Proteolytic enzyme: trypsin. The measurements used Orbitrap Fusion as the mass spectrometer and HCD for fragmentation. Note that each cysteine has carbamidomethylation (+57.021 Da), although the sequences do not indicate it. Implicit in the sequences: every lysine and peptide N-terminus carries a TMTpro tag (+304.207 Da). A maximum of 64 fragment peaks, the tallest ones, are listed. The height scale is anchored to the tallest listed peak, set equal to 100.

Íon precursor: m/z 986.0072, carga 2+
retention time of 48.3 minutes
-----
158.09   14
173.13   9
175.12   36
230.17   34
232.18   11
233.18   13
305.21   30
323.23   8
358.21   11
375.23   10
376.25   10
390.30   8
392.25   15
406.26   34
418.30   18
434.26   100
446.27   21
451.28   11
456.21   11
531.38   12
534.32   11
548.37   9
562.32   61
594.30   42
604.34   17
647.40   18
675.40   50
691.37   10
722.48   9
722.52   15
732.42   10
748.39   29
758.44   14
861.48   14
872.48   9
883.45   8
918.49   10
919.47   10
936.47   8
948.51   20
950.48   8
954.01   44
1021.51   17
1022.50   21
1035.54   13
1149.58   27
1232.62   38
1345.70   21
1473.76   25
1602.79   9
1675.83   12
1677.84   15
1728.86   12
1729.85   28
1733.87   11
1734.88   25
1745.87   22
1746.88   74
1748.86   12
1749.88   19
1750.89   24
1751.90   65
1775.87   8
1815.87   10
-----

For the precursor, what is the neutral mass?
The expression (m/z − 1.00728) × 2 evaluates to 1970.000 Da.

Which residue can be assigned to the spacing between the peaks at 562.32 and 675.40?
The gap equals 113.08 and corresponds to leucine or isoleucine (L/I), which has a residue mass of 113.08.

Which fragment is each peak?
175.12 (y1), 375.23 (y3), 446.27 (y4), 604.34 (y6), 691.37 (y7), 748.39 (y8), 861.48 (y9), 948.51 (y10), 1035.54 (y11), 1149.58 (y12), 434.26 (b1), 562.32 (b2), 675.40 (b3), 936.47 (b5), 158.09 (y1-NH3), 358.21 (y3-NH3), 1232.62 (y13-CH4SO), 1345.70 (y14-CH4SO), 1473.76 (y15-CH4SO), 758.44 (b4-CH4SO), 872.48 (b5-CH4SO), 406.26 (a1), 534.32 (a2), 647.40 (a3), 954.01 (precursor-CH4SO++), 305.21 (tag ion)

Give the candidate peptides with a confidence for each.
EQLM(+15.99)NSSLGSGTASLR
Estimated probability: 0.99

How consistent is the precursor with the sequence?
-3.3 ppm, based on a calculated m/z of 986.0104.

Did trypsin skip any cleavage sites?
No, none.

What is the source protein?
Disks large homolog 4 (Dlg4, P31016), residues 409 to 424.